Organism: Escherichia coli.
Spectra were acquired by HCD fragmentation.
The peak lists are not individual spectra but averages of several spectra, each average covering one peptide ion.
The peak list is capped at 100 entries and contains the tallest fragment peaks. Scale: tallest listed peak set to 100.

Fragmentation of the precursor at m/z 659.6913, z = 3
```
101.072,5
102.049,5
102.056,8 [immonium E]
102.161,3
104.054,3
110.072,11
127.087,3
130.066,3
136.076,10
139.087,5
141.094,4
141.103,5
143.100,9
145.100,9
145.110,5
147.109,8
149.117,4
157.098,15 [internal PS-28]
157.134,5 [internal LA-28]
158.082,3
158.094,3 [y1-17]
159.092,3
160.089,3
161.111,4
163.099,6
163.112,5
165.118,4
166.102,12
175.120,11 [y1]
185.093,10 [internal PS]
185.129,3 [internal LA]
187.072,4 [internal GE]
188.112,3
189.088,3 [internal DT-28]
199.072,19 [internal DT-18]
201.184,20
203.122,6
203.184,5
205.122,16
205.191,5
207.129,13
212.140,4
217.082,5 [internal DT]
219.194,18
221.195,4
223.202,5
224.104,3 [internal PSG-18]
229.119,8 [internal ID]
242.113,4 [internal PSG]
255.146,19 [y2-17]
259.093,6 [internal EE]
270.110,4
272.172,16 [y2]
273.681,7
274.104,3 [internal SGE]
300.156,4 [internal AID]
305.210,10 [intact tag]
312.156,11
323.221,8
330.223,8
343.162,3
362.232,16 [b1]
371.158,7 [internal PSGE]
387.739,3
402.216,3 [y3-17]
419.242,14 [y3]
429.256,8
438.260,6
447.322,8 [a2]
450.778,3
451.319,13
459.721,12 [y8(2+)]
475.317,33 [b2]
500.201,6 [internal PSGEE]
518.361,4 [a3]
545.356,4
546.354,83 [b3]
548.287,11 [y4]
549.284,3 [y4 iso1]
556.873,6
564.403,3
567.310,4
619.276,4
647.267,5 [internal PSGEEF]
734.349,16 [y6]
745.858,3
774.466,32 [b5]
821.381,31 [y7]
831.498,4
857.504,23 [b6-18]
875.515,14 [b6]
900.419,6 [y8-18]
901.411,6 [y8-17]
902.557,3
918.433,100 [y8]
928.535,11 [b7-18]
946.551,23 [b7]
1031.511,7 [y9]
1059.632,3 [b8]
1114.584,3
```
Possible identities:
  (itraq8)-GLAIDTALPSGEEFPR (0.99)
Molecular formula: C81[13C]7H141N22[15N]O28 | Calculated monoisotopic mass: 1976.0522 Da | Bonds covered: 13 of 15 | Protein's organism: Escherichia coli | Order not fixed by the main ion series: I4-D5, G11-E12